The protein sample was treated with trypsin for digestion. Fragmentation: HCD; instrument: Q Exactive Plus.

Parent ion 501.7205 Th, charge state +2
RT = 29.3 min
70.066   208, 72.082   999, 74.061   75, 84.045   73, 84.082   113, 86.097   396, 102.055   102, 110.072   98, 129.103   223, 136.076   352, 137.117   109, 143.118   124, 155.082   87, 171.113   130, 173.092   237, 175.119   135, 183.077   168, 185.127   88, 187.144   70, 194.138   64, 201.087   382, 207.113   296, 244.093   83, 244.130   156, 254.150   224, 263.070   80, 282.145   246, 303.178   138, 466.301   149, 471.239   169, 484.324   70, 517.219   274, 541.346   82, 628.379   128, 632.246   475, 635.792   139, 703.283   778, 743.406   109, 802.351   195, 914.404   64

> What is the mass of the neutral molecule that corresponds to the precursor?
1001.426 Da, from (m/z − 1.00728) × 2.

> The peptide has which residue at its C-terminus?
Arginine, i.e. R.

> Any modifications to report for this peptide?
Yes. Present: N-ethylmaleimide on C6.

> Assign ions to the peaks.
72.08 = immonium V, 84.05 = immonium E-18, 102.06 = a1, 143.12 = AV-28 internal, 171.11 = AV internal, 173.09 = a2, 175.12 = y1, 183.08 = b2-18, 201.09 = b2, 282.15 = b3-18, 517.22 = y3, 632.25 = y4, 703.28 = y5, 802.35 = y6

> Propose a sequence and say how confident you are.
EAVADC[Nethylmaleimide]NR (confidence 0.99)

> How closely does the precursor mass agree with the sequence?
Theoretical m/z = 501.7191, thus error = +2.8 ppm.

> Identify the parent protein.
RE69804p (Tpr2, Q8IGL2), residues 333 to 340.

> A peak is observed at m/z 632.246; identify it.
Ion: y4. m/z: 632.246. Corresponds to the last 4 residues (DCNR), charge 1+.

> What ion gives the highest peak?
m/z 72.082 is labelled immonium V, which refers to the immonium ion of valine.